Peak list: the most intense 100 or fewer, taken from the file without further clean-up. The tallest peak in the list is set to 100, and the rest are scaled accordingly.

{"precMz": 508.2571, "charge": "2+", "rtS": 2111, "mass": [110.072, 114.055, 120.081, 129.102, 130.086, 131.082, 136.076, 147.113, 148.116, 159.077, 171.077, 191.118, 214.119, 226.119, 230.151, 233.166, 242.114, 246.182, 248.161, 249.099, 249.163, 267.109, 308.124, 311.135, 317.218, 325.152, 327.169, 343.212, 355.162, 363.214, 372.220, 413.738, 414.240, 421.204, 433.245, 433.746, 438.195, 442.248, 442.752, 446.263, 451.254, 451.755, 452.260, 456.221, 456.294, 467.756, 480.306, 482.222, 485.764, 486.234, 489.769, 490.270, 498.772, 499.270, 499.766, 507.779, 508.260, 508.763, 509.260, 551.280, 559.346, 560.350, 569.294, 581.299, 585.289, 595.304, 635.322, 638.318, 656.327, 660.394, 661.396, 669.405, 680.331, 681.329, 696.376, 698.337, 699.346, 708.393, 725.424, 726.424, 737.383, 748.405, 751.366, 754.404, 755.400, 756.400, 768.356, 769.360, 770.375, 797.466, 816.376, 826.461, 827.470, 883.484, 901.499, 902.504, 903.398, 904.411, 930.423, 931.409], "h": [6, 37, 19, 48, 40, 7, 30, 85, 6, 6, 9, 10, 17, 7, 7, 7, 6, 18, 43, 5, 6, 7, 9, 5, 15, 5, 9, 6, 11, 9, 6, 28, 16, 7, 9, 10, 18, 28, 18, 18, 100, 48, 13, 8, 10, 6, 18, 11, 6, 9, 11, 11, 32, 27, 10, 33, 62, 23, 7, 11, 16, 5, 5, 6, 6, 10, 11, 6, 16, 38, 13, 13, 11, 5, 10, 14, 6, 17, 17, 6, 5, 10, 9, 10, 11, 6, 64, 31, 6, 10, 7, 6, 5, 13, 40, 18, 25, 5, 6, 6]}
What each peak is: {"147.113": "y1 +K", "248.161": "y2 +T", "482.222": "y4 +PD(+21.98)", "595.304": "y5 +L", "708.393": "y6 +L", "308.124": "b3 +SGY", "421.204": "b4 +L", "768.356": "b7 +LPD(+21.98)", "129.102": "y1-18", "130.086": "y1-17", "230.151": "y2-18", "508.260": "parent^2", "136.076": "immonium Y", "148.116": "y1 13C", "249.163": "y2 13C", "508.763": "parent^2 13C", "509.260": "parent^2 13C2", "769.360": "b7 13C"}
Sequence: SGYLLPDTK, carrying a sodium ion in place of a proton (+21.982 Da) at an undetermined site, 90%
Protein match: Endoplasmin (Hsp90b1, P08113); Neutral mass: 1014.500 Da

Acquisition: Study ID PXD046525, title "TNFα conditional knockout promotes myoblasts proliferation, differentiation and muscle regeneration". Species sampled: Mus musculus. Sample details: material: primary myoblasts; genotype: floxed control (Tnf flox); time: 2 days differentiation; extract: cytoplasmic protein fraction. Cleaved with trypsin. Setup: Orbitrap Exploris 480, HCD.